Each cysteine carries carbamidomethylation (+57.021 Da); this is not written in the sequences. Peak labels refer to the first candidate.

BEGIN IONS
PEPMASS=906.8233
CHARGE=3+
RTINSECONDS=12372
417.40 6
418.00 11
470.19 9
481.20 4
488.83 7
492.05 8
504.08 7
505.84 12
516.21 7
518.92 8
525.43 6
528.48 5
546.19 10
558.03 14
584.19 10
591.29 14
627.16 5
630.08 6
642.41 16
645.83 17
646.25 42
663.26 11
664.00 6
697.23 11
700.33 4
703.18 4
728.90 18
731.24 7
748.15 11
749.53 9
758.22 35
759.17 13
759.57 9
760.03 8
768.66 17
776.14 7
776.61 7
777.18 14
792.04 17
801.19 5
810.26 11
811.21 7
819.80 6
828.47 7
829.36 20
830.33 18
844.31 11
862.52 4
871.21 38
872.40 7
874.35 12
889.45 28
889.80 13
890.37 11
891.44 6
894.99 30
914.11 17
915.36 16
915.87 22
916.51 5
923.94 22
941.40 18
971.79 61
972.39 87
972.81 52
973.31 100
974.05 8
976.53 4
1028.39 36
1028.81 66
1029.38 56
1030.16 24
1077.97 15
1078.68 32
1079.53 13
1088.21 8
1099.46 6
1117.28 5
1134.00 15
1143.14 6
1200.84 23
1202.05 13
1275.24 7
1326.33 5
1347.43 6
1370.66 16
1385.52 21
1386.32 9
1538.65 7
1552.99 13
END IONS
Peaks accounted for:
y18++	972.39
y19++	1028.81
b8-H2O	871.21
b7-H2O	758.22
y17++	915.87
y13	1385.52
y14++	728.90
y9	941.40
y20++	1077.97
b16++	889.80
b7-H2O iso1	759.17
b6	663.26
y15++ or y8-H2O	810.26
b5-H2O	546.19
b8-H2O iso1	872.40
y5	504.08
b7	776.14
y8	828.47
y7	731.24
b10	1099.46
Assignment: ATFDEVILPIYAPAEFIPVKGQGSR
Match confidence: confident, 99%
Modifications: none | Molecular formula: C127H196N30O36 | Monoisotopic mass: 2717.4429 Da | Error: +1.9 ppm | Matched intensity: 28% | Bonds covered: 11 of 24 | From protein: Acetylornithine/succinyldiaminopimelate aminotransferase (argD, Q8X4S6) | Position in protein: 11-35 | Organism: Escherichia coli | Precursor neutral mass: 2717.448 Da | Residues the ladder does not order: A1-E5, P9-I10, P13-F16, V19-K20, G21-R25

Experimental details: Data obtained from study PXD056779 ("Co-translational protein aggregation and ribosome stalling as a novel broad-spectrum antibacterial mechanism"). The analysed material came from Escherichia coli. Recorded for this sample: material: cells. Enzymatic digestion was performed using trypsin. The data come from LTQ Orbitrap Elite. Fragment tolerance: 0.5 m/z.